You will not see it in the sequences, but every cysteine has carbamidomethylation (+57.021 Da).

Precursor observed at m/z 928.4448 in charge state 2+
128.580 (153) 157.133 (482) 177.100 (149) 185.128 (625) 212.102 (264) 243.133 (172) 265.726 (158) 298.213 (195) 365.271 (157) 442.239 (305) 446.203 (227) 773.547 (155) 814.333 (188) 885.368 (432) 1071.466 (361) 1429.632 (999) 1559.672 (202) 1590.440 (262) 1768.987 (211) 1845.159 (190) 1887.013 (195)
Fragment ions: 157.133 a2 | 185.128 b2 | 212.102 internal PN | 243.133 internal LE | 298.213 b3 | 446.203 internal PNFS | 814.333 y6 | 885.368 y7 | 1071.466 y9 | 1429.632 y12
Rank 1: AILEPNFSVAYANMCR
Chance of being right: 90%
Calculated mass: 1854.8757 Da; Intensity explained: 65%; Bond coverage: 6 of 15; Species: Sparus aurata

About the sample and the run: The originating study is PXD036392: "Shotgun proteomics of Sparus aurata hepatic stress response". Sample species: Sparus aurata. The digesting enzyme was trypsin. Recorded on Q Exactive.